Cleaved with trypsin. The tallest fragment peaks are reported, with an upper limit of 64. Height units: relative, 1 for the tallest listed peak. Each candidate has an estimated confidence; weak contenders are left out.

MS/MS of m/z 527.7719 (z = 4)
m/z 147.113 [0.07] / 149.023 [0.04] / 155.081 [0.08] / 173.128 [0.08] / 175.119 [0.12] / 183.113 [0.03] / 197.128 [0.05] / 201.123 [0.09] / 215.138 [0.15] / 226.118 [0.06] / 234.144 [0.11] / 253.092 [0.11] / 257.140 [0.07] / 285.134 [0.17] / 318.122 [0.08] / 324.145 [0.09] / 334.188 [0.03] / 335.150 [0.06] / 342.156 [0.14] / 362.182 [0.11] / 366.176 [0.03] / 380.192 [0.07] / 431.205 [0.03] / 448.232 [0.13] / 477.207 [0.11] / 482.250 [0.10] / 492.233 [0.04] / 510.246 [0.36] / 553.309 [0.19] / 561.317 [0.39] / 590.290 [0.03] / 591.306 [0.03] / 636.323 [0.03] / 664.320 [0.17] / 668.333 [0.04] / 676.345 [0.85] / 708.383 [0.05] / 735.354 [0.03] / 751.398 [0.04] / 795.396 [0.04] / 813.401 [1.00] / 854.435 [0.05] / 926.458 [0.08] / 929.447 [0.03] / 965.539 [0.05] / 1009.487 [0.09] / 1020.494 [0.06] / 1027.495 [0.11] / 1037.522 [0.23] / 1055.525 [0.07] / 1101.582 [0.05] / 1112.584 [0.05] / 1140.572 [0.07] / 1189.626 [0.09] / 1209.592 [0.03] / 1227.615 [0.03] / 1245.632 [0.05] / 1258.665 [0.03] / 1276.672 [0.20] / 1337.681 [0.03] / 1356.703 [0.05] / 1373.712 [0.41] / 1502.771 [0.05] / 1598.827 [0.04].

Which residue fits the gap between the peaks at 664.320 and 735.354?
Here the gap is 71.034, a match for alanine (A) with its residue mass of 71.037.

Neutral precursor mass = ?
M = (m/z − 1.00728) × 4 = 2107.058 Da.

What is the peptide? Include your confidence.
HFGPAPGAPSSHTRPYTISK (0.99)

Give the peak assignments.
y12 (1373.712) | b5 (510.246) | y11 (1276.672) | b2 (285.134) | b7 (664.320) | b3 (342.156) | y2 (234.144) | y13+++ (482.250) | y10 (1189.626) | b3-H2O (324.145) | y1 (147.113) | a2 (257.140) | internal GPA (226.118) | y8 (965.539) | y12-NH3 (1356.703) | y6 (708.383) | y15 (1598.827) | b5-H2O (492.233) | y14++ (751.398) | b8 (735.354) | a7 (636.323) | y11-H2O (1258.665) | b18-NH3++ (929.447)

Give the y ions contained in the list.
y1, y2, y6, y8, y10, y11, y12, y13, y14 and y15.